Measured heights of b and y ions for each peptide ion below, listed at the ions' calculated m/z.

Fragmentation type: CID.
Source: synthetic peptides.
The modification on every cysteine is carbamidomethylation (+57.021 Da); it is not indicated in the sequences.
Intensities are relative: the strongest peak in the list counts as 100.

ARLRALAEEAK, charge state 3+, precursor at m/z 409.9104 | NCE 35
147.113 : 3 (y1);
218.150 : 23 (y2);
249.169 : 1 (b4++);
347.193 : 1 (y3);
441.269 : 9 (b8++);
497.331 : 2 (b4);
500.793 : 2 (y9++);
505.791 : 100 (b9++);
541.309 : 33 (b10++)

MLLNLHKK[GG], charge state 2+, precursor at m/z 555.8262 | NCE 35
245.132 : 34 (b2);
261.156 : 82 (y1);
358.216 : 14 (b3);
361.705 : 12 (b6++);
377.222 : 17 (y5++);
389.251 : 36 (y2);
425.752 : 64 (b7++);
433.764 : 100 (y6++);
472.259 : 10 (b4);
490.306 : 61 (y7++);
526.310 : 95 (y3);
585.343 : 10 (b5);
639.394 : 23 (y4);
722.402 : 29 (b6);
753.437 : 51 (y5);
850.497 : 52 (b7);
866.521 : 42 (y6);
979.605 : 6 (y7)

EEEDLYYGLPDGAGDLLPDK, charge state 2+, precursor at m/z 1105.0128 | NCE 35
359.193 : 27 (y3);
388.135 : 2 (b3);
472.277 : 8 (y4);
503.162 : 4 (b4);
585.361 : 14 (y5);
616.246 : 7 (b5);
700.388 : 2 (y6);
715.862 : 1 (y14++);
757.409 : 14 (y7);
779.309 : 23 (b6);
797.393 : 2 (y15++);
828.446 : 3 (y8);
853.935 : 2 (y16++);
885.468 : 49 (y9);
942.373 : 36 (b7);
975.970 : 2 (y18++);
999.394 : 17 (b8);
1000.495 : 10 (y10);
1097.547 : 96 (y11);
1112.478 : 14 (b9);
1209.531 : 1 (b10);
1210.631 : 21 (y12);
1267.653 : 100 (y13);
1324.558 : 5 (b11);
1381.579 : 2 (b12);
1430.716 : 80 (y14);
1452.617 : 7 (b13);
1593.780 : 30 (y15);
1624.665 : 3 (b15);
1706.864 : 4 (y16);
1737.749 : 10 (b16);
1821.891 : 2 (y17);
1850.833 : 59 (b17)

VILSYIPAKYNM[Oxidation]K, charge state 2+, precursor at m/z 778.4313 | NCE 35
326.244 : 3 (b3);
408.191 : 2 (y3);
413.276 : 3 (b4);
434.223 : 2 (y7++);
490.765 : 1 (y8++);
571.254 : 6 (y4);
572.297 : 4 (y9++);
574.839 : 1 (b10++);
576.339 : 18 (b5);
615.813 : 13 (y10++);
631.861 : 1 (b11++);
672.355 : 43 (y11++);
689.423 : 12 (b6);
699.349 : 2 (y5);
705.378 : 1 (b12++);
728.897 : 5 (y12++);
770.387 : 7 (y6);
786.476 : 1 (b7);
867.439 : 100 (y7);
980.523 : 26 (y8);
1143.587 : 9 (y9);
1148.671 : 3 (b10);
1230.619 : 10 (y10);
1262.714 : 2 (b11);
1343.703 : 5 (y11)

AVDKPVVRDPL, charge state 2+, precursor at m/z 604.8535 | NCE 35
229.155 : 6 (y2);
286.140 : 3 (b3);
344.182 : 1 (y3);
398.240 : 3 (y7++);
414.235 : 3 (b4);
433.266 : 2 (b8++);
462.287 : 19 (y8++);
490.780 : 27 (b9++);
500.283 : 8 (y4);
511.287 : 5 (b5);
519.801 : 15 (y9++);
539.306 : 3 (b10++);
569.335 : 7 (y10++);
599.351 : 2 (y5);
698.420 : 3 (y6);
709.424 : 4 (b7);
795.472 : 100 (y7);
865.525 : 2 (b8);
923.567 : 2 (y8);
980.552 : 16 (b9);
1038.594 : 4 (y9)

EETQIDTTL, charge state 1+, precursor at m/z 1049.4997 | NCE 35
360.140 : 1 (b3);
488.199 : 5 (b4);
562.308 : 6 (y5);
601.283 : 26 (b5);
690.367 : 7 (y6);
716.310 : 14 (b6);
791.415 : 10 (y7);
817.357 : 41 (b7);
918.405 : 100 (b8)